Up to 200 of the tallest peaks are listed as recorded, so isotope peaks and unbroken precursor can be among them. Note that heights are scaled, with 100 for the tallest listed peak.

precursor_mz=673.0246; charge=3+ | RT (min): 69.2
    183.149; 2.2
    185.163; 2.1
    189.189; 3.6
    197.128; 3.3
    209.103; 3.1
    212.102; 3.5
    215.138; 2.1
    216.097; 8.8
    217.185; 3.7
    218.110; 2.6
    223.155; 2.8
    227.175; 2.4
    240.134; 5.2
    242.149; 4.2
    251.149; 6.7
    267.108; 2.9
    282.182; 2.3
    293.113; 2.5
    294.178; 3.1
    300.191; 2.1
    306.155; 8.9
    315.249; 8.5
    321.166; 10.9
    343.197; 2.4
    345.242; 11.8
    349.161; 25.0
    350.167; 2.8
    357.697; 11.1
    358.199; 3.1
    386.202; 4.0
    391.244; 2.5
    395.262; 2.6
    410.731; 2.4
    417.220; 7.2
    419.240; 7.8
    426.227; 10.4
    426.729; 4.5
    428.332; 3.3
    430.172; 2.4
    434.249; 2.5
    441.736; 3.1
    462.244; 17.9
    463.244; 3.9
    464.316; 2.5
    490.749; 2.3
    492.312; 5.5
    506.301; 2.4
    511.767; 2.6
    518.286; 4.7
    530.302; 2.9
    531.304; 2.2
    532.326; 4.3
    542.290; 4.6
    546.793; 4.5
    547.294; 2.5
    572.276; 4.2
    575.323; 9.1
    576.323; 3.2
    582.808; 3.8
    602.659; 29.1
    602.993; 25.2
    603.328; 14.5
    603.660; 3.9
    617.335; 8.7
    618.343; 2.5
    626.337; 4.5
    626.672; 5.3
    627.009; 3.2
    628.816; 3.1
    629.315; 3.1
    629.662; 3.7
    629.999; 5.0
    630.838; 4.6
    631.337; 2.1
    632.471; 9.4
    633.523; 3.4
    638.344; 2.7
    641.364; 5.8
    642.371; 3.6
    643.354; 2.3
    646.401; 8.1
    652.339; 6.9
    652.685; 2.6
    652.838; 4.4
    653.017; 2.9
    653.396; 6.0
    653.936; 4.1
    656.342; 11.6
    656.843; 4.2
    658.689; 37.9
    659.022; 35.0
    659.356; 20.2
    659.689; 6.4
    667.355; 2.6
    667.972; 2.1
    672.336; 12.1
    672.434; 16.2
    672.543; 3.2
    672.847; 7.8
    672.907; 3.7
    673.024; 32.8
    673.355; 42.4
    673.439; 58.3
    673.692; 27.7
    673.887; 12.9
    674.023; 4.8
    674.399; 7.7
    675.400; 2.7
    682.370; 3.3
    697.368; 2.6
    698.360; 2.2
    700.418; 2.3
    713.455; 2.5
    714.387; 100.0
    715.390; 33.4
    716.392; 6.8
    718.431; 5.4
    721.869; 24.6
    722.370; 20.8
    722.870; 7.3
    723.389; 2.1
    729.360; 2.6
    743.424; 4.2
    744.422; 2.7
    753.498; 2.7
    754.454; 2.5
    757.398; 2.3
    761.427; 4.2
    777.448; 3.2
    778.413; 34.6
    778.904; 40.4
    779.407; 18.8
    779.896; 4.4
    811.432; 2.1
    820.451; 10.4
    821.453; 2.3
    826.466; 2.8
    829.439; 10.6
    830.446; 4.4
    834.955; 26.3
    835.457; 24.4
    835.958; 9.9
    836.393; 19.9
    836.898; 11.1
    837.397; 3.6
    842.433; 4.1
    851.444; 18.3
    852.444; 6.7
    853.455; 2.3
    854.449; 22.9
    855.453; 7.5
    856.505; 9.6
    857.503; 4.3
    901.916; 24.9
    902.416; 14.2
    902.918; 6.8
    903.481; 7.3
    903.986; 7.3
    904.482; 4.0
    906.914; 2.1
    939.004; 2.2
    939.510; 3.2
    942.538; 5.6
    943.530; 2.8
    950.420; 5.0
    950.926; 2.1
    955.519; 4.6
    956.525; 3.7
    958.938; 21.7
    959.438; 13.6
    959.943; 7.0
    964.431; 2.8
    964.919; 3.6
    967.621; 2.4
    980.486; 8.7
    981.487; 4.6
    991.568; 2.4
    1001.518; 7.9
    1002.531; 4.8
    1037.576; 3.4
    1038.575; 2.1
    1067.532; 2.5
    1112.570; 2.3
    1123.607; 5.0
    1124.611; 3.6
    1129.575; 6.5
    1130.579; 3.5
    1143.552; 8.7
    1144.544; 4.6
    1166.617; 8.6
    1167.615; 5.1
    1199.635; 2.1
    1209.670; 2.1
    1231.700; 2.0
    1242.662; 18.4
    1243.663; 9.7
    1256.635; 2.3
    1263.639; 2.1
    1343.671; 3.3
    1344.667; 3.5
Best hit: (carb)-PAHLIVSLYEHPSINQR
Probability correct: 0.99
PTMs: carbamylation on the N-terminus
Chemical formula: C90H141N27O26
Intensity explained: 48%
Backbone bonds with an ion: 14 of 16
From protein: Kinetochore-associated protein 1 (KNTC1, P50748)
Measured neutral mass: 2016.052 Da
Peak labels: 714.387 -> y6, 673.355 -> p 3+ iso1, 778.413 -> y13 2+, 715.390 -> y6 iso1, 673.024 -> p 3+, 602.659 -> y15 3+, 673.692 -> p 3+ iso2, 834.955 -> y14 2+, 602.993 -> y15 3+ iso1, 349.161 -> b3, 721.869 -> y12 2+, 835.457 -> y14 2+ iso1, 722.370 -> y12 2+ iso1, 851.444 -> y7, 462.244 -> b4, 603.328 -> y15 3+ iso2, 357.697 -> y6 2+, 321.166 -> a3, 426.227 -> y7 2+, 835.958 -> y14 2+ iso2, 856.505 -> b8-H2O, 575.323 -> b5, 980.486 -> y8, 1143.552 -> y9, 617.335 -> y5, 1166.617 -> b10, 903.986 -> y15 2+ iso1, 903.481 -> y15 2+, 722.870 -> y12 2+ iso2, 417.220 -> y3, 652.339 -> b11 2+, 716.392 -> y6 iso2, 251.149 -> int. HL, 852.444 -> y7 iso1, 626.672 -> y16 3+ iso1, 1167.615 -> b10 iso1, 674.023 -> p 3+ iso3, 981.487 -> y8 iso1, 626.337 -> y16 3+, 426.729 -> y7 2+ iso1, 652.838 -> b11 2+ iso1, 857.503 -> b8-H2O iso1, 572.276 -> y9 2+, 761.427 -> b7, 743.424 -> b7-H2O, 904.482 -> y15 2+ iso2, 463.244 -> b4 iso1, 603.660 -> y15 3+ iso3, 212.102 -> b2, 1344.667 -> y11 iso1, 1037.576 -> b9, 1343.671 -> y11, 939.510 -> y16 2+ iso1, 576.323 -> b5 iso1, 627.009 -> y16 3+ iso2, 209.103 -> int. AH, 358.199 -> y6 2+ iso1, 628.816 -> y10 2+, 629.315 -> y10 2+ iso1, 530.302 -> y4, 267.108 -> int. EH, 223.155 -> int. HL-CO, 350.167 -> b3 iso1, 744.422 -> b7-H2O iso1, 667.355 -> p-NH3 3+, 697.368 -> y6-NH3, 434.249 -> a4, 293.113 -> int. YE, 618.343 -> y5 iso1, 227.175 -> int. LI, 430.172 -> int. YEH, 282.182 -> int. IVS-H2O, 1256.635 -> y10, 853.455 -> y7 iso2, 490.749 -> y8 2+, 939.004 -> y16 2+, 300.191 -> int. IVS, 1038.575 -> b9 iso1

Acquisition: The sample comes from Homo sapiens. Sample details: strain: BT-474; material: cultured breast cancer cells; extract: full proteome, hydrophilic strong anion exchange fractionation; fraction: 7. Enzyme used for proteolysis: trypsin. Precursors were fragmented using HCD.